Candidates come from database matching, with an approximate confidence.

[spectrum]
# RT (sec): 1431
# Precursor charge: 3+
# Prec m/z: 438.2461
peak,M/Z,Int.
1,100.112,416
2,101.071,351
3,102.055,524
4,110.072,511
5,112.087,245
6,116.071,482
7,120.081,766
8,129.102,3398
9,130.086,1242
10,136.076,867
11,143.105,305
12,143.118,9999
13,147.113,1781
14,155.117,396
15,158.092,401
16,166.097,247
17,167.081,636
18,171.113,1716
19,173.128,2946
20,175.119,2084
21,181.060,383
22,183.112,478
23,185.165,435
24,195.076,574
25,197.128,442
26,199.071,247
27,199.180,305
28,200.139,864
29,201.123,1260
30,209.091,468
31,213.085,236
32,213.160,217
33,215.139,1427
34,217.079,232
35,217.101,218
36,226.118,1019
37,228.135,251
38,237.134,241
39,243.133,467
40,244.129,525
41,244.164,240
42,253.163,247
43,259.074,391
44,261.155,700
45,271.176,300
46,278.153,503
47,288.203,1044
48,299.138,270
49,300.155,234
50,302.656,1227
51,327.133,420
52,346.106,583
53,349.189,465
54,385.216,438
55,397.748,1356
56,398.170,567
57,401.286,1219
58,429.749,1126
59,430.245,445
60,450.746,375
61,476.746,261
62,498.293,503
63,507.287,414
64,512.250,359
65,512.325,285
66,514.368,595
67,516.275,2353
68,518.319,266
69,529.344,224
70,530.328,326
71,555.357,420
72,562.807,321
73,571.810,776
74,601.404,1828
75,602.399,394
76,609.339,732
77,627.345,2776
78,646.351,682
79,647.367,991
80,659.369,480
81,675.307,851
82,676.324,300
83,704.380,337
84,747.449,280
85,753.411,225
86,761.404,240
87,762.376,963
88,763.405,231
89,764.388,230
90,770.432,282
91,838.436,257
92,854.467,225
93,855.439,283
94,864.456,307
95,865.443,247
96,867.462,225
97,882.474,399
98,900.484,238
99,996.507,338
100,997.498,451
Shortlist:
1. GIEILRDPGTNK | 99%
Mass error: +1.4 ppm
Intensity explained: 35%
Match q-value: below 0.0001
Source protein: NADP dependent malic enzyme (EmuJ_000695200, A0A068Y3R1)
Observed mass: 1311.716 Da
Annotation: 143.118 = a2+, 129.102 = y1-H2O+, 516.275 = y5+, 147.113 = y1+, 171.113 = b2+, 130.086 = y1-NH3+, 571.810 = y10++, 261.155 = y2+, 244.129 = y2-NH3+, 102.055 = imm(E), 385.216 = internal LRD, 507.287 = y9++, 882.474 = y8-H2O+, 450.746 = y8++, 562.807 = y10-H2O++, 112.087 = imm(R-NH3), 900.484 = y8+, 300.155 = b3+

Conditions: Organism: Echinococcus multilocularis. Recorded for this sample: material: metacestode vesicle tissue; method: nanoLC C18, Q Exactive, data-dependent label-free. The enzyme used for digestion was trypsin. Ion dissociation was performed by HCD.